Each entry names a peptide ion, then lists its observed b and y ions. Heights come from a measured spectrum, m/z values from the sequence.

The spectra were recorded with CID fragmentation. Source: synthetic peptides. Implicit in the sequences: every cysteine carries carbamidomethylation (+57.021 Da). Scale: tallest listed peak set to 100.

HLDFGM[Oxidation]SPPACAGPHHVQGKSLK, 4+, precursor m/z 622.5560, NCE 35
220.806: 0.92 "y(6)+++"
238.166: 0.66 "y(4)++"
251.150: 4.48 "b(2)"
257.126: 0.79 "b(4)++"
260.197: 1.75 "y(2)"
285.637: 1.05 "b(5)++"
345.202: 0.59 "y(9)+++"
347.229: 4.03 "y(3)"
359.155: 16.49 "b(6)++"
366.177: 7.15 "b(3)"
377.552: 2.63 "y(10)+++"
380.240: 5.67 "y(7)++"
402.671: 5.24 "b(7)++"
420.239: 2.63 "y(12)+++"
451.197: 13.55 "b(8)++"
475.324: 0.38 "y(4)"
497.261: 4.33 "y(14)+++"
499.724: 8.95 "b(9)++"
513.246: 8.35 "b(4)"
517.299: 20.78 "y(9)++"
529.612: 10.46 "y(15)+++"
531.231: 3.45 "b(15)+++"
532.345: 10.27 "y(5)"
535.242: 9.12 "b(10)++"
565.825: 17.58 "y(10)++"
570.267: 20.32 "b(5)"
590.974: 65.33 "y(17)+++"
594.336: 28.39 "y(11)++"
609.940: 30.03 "b(17)+++"
629.854: 3.55 "y(12)++"
639.986: 1.78 "y(18)+++"
660.404: 5.67 "y(6)"
671.633: 7.20 "b(19)+++"
679.287: 3.15 "b(13)++"
708.016: 8.29 "y(20)+++"
709.870: 28.22 "y(13)++"
714.332: 2.50 "b(20)+++"
717.302: 22.67 "b(6)"
727.813: 2.56 "b(14)++"
743.342: 4.86 "b(21)+++"
745.388: 22.75 "y(14)++"
759.472: 7.68 "y(7)"
781.037: 10.03 "b(22)+++"
793.915: 100.00 "y(15)++"
796.343: 19.37 "b(15)++"
804.334: 54.44 "b(7)"
842.441: 79.05 "y(16)++"
885.957: 27.64 "y(17)++"
896.531: 2.53 "y(8)"
901.387: 1.24 "b(8)"
914.406: 1.87 "b(17)++"
959.475: 1.20 "y(18)++"
978.436: 0.44 "b(18)++"
987.985: 2.29 "y(19)++"
1033.590: 0.66 "y(9)"
1061.520: 2.46 "y(20)++"
1069.477: 2.47 "b(10)"
1070.994: 1.35 "b(20)++"
1114.510: 0.64 "b(21)++"
1130.643: 0.32 "y(10)"
1300.545: 0.37 "b(12)"
1418.732: 0.31 "y(13)"

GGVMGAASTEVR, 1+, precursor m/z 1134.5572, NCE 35
345.159: 1.44 "b(4)"
402.181: 2.23 "b(5)"
403.230: 17.13 "y(3)"
473.218: 31.93 "b(6)"
504.278: 33.47 "y(4)"
544.255: 51.71 "b(7)"
591.310: 44.75 "y(5)"
631.287: 42.87 "b(8)"
662.347: 45.85 "y(6)"
732.334: 13.07 "b(9)"
733.384: 54.49 "y(7)"
790.405: 100.00 "y(8)"
861.377: 27.27 "b(10)"
921.446: 47.14 "y(9)"
960.445: 40.38 "b(11)"
1020.514: 42.14 "y(10)"
1077.536: 16.22 "y(11)"

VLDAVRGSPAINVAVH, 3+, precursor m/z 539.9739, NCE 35
156.077: 0.97 "y(1)"
213.129: 10.78 "y(4)++"
213.160: 10.78 "b(2)"
255.145: 1.52 "y(2)"
270.150: 0.89 "y(5)++"
326.182: 7.20 "y(3)"
327.700: 2.23 "b(6)++"
328.187: 3.56 "b(3)"
356.211: 0.49 "b(7)++"
399.224: 1.17 "b(4)"
399.727: 10.62 "b(8)++"
410.737: 14.49 "y(8)++"
425.251: 4.26 "y(4)"
448.253: 1.35 "b(9)++"
454.253: 0.34 "y(9)++"
482.764: 0.86 "y(10)++"
483.772: 7.19 "b(10)++"
498.292: 0.81 "b(5)"
560.815: 2.20 "y(11)++"
597.336: 3.48 "b(12)++"
610.349: 5.19 "y(12)++"
645.867: 11.76 "y(13)++"
646.870: 11.09 "b(13)++"
652.378: 5.42 "y(6)"
654.393: 0.90 "b(6)"
682.388: 1.85 "b(14)++"
703.381: 100.00 "y(14)++"
711.415: 0.35 "b(7)"
723.415: 2.23 "y(7)"
731.922: 0.79 "b(15)++"
759.923: 13.37 "y(15)++"
798.447: 9.16 "b(8)"
820.468: 8.78 "y(8)"
895.500: 0.03 "b(9)"
907.500: 0.04 "y(9)"
964.521: 0.44 "y(10)"
966.537: 4.82 "b(10)"
1079.621: 0.81 "b(11)"
1193.664: 0.13 "b(12)"
1363.769: 0.03 "b(14)"

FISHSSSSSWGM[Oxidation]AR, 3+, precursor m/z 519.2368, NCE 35
175.119: 2.65 "y(1)"
197.099: 0.35 "y(3)++"
225.610: 1.25 "y(4)++"
243.129: 2.27 "b(4)++"
246.156: 5.93 "y(2)"
261.160: 3.73 "b(2)"
286.645: 0.85 "b(5)++"
318.650: 35.18 "y(5)++"
330.161: 0.13 "b(6)++"
348.192: 0.63 "b(3)"
362.166: 16.55 "y(6)++"
373.677: 2.92 "b(7)++"
393.191: 8.24 "y(3)"
405.682: 10.66 "y(7)++"
417.193: 4.45 "b(8)++"
449.198: 3.13 "y(8)++"
450.213: 100.00 "y(4)"
460.709: 22.41 "b(9)++"
485.251: 4.00 "b(4)"
492.714: 10.72 "y(9)++"
536.230: 18.27 "y(10)++"
553.749: 37.96 "b(10)++"
572.283: 2.52 "b(5)"
582.259: 7.10 "b(11)++"
636.292: 47.95 "y(5)"
648.275: 28.76 "y(12)++"
655.777: 3.89 "b(12)++"
659.315: 3.13 "b(6)"
691.296: 3.99 "b(13)++"
704.817: 7.35 "y(13)++"
723.324: 7.31 "y(6)"
746.347: 5.19 "b(7)"
810.356: 2.87 "y(7)"
833.379: 14.42 "b(8)"
897.388: 0.76 "y(8)"
920.411: 18.12 "b(9)"
984.420: 0.97 "y(9)"
1106.490: 0.70 "b(10)"
1163.512: 0.14 "b(11)"

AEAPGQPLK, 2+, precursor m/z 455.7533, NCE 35
147.113: 0.91 "y(1)"
201.087: 52.98 "b(2)"
243.158: 0.09 "y(4)++"
260.197: 0.05 "y(2)"
272.124: 43.24 "b(3)"
320.195: 7.56 "y(6)++"
355.713: 39.28 "y(7)++"
357.250: 8.16 "y(3)"
369.177: 1.40 "b(4)"
420.235: 1.87 "y(8)++"
426.198: 0.40 "b(5)"
485.308: 0.47 "y(4)"
542.330: 2.79 "y(5)"
554.257: 6.04 "b(6)"
639.382: 100.00 "y(6)"
651.310: 0.14 "b(7)"
710.420: 73.78 "y(7)"
764.394: 3.97 "b(8)"
839.462: 0.10 "y(8)"

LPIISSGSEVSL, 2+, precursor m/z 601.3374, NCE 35
211.144: 4.52 "b(2)"
219.134: 52.76 "y(2)"
318.202: 4.43 "y(3)"
324.228: 9.40 "b(3)"
437.312: 25.00 "b(4)"
447.245: 1.60 "y(4)"
524.344: 21.97 "b(5)"
534.277: 4.14 "y(5)"
611.376: 3.93 "b(6)"
668.398: 0.36 "b(7)"
678.330: 16.51 "y(7)"
755.430: 4.29 "b(8)"
765.362: 24.95 "y(8)"
878.447: 7.64 "y(9)"
884.472: 16.97 "b(9)"
983.541: 100.00 "b(10)"
991.531: 0.66 "y(10)"
1070.573: 31.52 "b(11)"
1088.583: 0.94 "y(11)"

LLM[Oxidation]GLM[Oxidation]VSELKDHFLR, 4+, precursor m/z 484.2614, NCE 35
175.119: 3.00 "y(1)"
191.448: 0.35 "y(4)+++"
218.139: 1.23 "y(3)++"
227.175: 26.42 "b(2)"
272.489: 2.33 "y(6)+++"
286.669: 5.19 "y(4)++"
288.203: 1.93 "y(2)"
310.184: 1.06 "y(7)+++"
344.182: 1.18 "y(5)++"
353.198: 3.68 "y(8)+++"
374.211: 11.56 "b(3)"
382.208: 15.75 "y(9)+++"
408.230: 11.66 "y(6)++"
415.231: 7.09 "y(10)+++"
431.232: 8.98 "b(4)"
435.271: 10.60 "y(3)"
464.243: 61.96 "y(11)+++"
464.772: 61.96 "y(7)++"
500.591: 3.36 "b(13)+++"
520.945: 97.80 "y(13)+++"
529.293: 31.20 "y(8)++"
544.316: 23.54 "b(5)"
572.330: 8.54 "y(4)"
572.809: 100.00 "y(9)++"
587.309: 6.10 "b(15)+++"
607.651: 24.96 "y(15)+++"
622.343: 88.23 "y(10)++"
624.341: 0.91 "b(11)++"
681.854: 15.04 "b(12)++"
687.357: 5.73 "y(5)"
691.352: 21.17 "b(6)"
695.861: 22.35 "y(11)++"
750.383: 5.28 "b(13)++"
752.403: 3.65 "y(12)++"
780.914: 6.80 "y(13)++"
790.420: 5.23 "b(7)"
815.452: 0.93 "y(6)"
854.431: 0.79 "y(14)++"
877.452: 0.53 "b(8)"
880.460: 0.61 "b(15)++"
1006.495: 0.26 "b(9)"

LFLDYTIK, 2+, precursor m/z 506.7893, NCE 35
147.113: 0.35 "y(1)"
260.197: 1.38 "y(2)"
261.160: 30.05 "b(2)"
320.171: 0.01 "y(5)++"
361.245: 0.95 "y(3)"
374.244: 4.27 "b(3)"
376.713: 1.04 "y(6)++"
450.247: 1.57 "y(7)++"
489.271: 6.48 "b(4)"
524.308: 3.11 "y(4)"
639.335: 16.38 "y(5)"
652.334: 1.10 "b(5)"
752.419: 100.00 "y(6)"
753.382: 24.55 "b(6)"
866.466: 1.26 "b(7)"
899.487: 6.52 "y(7)"

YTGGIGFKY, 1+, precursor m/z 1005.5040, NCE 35
310.176: 10.10 "y(2)"
322.140: 2.52 "b(3)"
379.161: 5.55 "b(4)"
457.245: 12.59 "y(3)"
492.245: 14.21 "b(5)"
514.266: 66.94 "y(4)"
549.267: 14.15 "b(6)"
627.350: 21.15 "y(5)"
684.372: 26.73 "y(6)"
696.335: 60.11 "b(7)"
741.393: 100.00 "y(7)"
824.430: 96.44 "b(8)"
842.441: 47.90 "y(8)"

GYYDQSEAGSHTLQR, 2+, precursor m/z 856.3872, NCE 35
303.178: 7.96 "y(2)"
384.155: 3.78 "b(3)"
416.262: 14.72 "y(3)"
499.182: 8.39 "b(4)"
517.309: 34.59 "y(4)"
543.270: 4.19 "y(10)++"
598.236: 17.05 "b(11)++"
607.300: 29.10 "y(11)++"
627.241: 6.13 "b(5)"
648.760: 1.09 "b(12)++"
654.368: 39.45 "y(5)"
664.813: 30.62 "y(12)++"
705.302: 1.37 "b(13)++"
714.273: 4.80 "b(6)"
741.400: 30.27 "y(6)"
746.345: 51.51 "y(13)++"
769.331: 2.08 "b(14)++"
798.422: 100.00 "y(7)"
827.876: 4.82 "y(14)++"
843.316: 7.48 "b(7)"
869.459: 83.74 "y(8)"
914.353: 9.12 "b(8)"
971.374: 2.92 "b(9)"
998.501: 41.36 "y(9)"
1058.406: 4.22 "b(10)"
1085.533: 70.70 "y(10)"
1195.465: 26.34 "b(11)"
1213.592: 18.92 "y(11)"
1296.513: 14.97 "b(12)"
1328.619: 14.04 "y(12)"
1409.597: 13.68 "b(13)"
1491.682: 4.24 "y(13)"
1537.655: 18.66 "b(14)"

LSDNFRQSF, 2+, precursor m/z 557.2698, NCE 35
166.086: 14.47 "y(1)"
201.123: 24.83 "b(2)"
253.118: 31.98 "y(2)"
269.143: 0.22 "y(4)++"
316.150: 10.88 "b(3)"
367.185: 3.13 "b(6)++"
381.177: 9.74 "y(3)"
430.193: 15.47 "b(4)"
431.214: 11.90 "b(7)++"
457.212: 41.75 "y(7)++"
474.730: 73.73 "b(8)++"
500.728: 21.73 "y(8)++"
537.278: 70.95 "y(4)"
577.262: 18.08 "b(5)"
684.346: 44.19 "y(5)"
733.363: 31.03 "b(6)"
798.389: 42.77 "y(6)"
861.421: 45.80 "b(7)"
913.416: 100.00 "y(7)"
948.453: 26.39 "b(8)"
1000.448: 39.72 "y(8)"